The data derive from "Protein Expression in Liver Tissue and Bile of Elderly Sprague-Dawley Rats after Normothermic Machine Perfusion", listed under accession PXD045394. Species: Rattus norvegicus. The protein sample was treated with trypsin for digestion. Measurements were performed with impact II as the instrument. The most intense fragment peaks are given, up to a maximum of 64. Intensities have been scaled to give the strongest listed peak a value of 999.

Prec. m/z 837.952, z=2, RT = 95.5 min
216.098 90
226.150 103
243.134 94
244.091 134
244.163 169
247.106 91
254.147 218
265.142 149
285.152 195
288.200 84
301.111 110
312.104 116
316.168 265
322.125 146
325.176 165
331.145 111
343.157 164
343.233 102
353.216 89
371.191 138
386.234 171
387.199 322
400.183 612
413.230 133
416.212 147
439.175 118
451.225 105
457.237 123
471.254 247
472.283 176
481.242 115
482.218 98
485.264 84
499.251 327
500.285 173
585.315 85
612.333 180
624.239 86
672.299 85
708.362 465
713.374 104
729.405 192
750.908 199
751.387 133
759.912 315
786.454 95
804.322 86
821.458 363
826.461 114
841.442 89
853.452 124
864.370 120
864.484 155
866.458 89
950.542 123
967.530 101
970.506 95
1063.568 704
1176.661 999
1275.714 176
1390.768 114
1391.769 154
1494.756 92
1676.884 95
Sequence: GVQDVLEILKEEFR - 99%
Chemical formula: C75H123N19O24 | Theoretical neutral mass: 1673.8988 Da | Bonds covered: 9 of 13 | Source protein: 2-Hydroxyacid oxidase 1 (Hao1, B0BNF9) | Taxon: Rattus norvegicus | Order not fixed by the main ion series: G1-V2, E7-I8, K10-E11, E12-F13
Ions assigned: 216.098: internal QD-CO | 243.134: internal LE | 244.091: internal QD | 285.152: b3 | 400.183: b4 | 451.225: y3 | 471.254: a5 | 481.242: b5-H2O | 482.218: b5-NH3 | 499.251: b5 | 612.333: b6 | 708.362: y5 | 750.908: b13++ | 751.387: y12-NH3++ | 759.912: y12++ | 821.458: y6 | 967.530: b9 | 1063.568: y8 | 1176.661: y9 | 1275.714: y10 | 1390.768: y11 | 1391.769: y11 isotope